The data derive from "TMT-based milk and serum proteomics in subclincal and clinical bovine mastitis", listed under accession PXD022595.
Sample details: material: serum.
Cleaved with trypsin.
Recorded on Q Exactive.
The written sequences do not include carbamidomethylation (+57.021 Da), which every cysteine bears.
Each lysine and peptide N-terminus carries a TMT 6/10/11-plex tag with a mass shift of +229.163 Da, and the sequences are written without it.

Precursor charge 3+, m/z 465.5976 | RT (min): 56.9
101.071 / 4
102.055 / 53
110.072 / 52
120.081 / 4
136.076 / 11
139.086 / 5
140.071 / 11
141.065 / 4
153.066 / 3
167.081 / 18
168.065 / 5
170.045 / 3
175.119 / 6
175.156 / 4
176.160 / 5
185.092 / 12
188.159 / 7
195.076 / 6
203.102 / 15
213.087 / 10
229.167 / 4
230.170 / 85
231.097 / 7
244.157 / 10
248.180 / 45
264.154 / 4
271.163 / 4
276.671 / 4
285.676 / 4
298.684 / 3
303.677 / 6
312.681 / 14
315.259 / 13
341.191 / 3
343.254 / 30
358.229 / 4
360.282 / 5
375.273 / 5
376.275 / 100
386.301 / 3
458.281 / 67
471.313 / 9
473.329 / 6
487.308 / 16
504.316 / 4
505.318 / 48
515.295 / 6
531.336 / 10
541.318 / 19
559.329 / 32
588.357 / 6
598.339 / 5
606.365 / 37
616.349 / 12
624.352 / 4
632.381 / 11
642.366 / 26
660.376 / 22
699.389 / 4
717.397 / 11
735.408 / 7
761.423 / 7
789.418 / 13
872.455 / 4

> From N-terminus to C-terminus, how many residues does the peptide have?
Length: 8 residues.

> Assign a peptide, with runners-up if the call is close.
LDTTETEK 0.99

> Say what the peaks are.
102.055 -> immonium E | 185.092 -> int. TT-18 | 203.102 -> int. TT | 213.087 -> int. TE-18 | 230.170 -> whole tag | 231.097 -> int. TE | 244.157 -> y2-18^2+ | 315.259 -> a1 | 343.254 -> b1 | 376.275 -> y1 | 458.281 -> b2 | 487.308 -> y2-18 | 505.318 -> y2 | 531.336 -> a3 | 541.318 -> b3-18 | 559.329 -> b3 | 588.357 -> y3-18 | 606.365 -> y3 | 632.381 -> a4 | 642.366 -> b4-18 | 660.376 -> b4 | 717.397 -> y4-18 | 735.408 -> y4 | 761.423 -> a5 | 789.418 -> b5 | 872.455 -> b6-18